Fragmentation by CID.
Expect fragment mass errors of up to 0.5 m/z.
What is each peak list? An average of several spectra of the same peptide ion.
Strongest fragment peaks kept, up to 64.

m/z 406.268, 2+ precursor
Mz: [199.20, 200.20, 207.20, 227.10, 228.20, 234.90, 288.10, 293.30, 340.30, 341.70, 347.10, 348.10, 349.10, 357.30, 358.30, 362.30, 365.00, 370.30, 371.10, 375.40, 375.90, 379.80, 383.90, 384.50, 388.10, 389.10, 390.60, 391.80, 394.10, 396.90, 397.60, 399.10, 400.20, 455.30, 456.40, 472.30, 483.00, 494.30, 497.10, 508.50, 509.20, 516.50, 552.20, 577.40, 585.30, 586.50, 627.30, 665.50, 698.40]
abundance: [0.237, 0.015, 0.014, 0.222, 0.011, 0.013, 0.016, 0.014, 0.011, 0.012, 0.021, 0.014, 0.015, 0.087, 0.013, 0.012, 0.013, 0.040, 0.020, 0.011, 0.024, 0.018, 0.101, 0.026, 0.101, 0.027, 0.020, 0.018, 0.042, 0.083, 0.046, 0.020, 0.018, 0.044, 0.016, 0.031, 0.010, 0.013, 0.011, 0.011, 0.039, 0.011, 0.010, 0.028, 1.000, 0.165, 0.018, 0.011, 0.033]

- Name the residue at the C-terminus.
  That is lysine (K).

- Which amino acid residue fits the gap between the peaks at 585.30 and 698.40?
  The observed gap, 113.10, agrees with the residue mass of leucine or isoleucine (L/I), 113.08.

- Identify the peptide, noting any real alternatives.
  IIIDPLK
Chance of being right: 0.99
Close rivals: nothing close

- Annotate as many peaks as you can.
  y3 (357.30); y4 (472.30); y5 (585.30); y6 (698.40); b2 (227.10); b4 (455.30); a2 (199.20); y3 iso1 (358.30); b4 iso1 (456.40)

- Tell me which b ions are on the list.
  b2 and b4.

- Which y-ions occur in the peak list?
  y3, y4, y5 and y6.

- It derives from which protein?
  Nucleoporin nup184 (nup184, Q9P7M8), residues 1097 to 1103.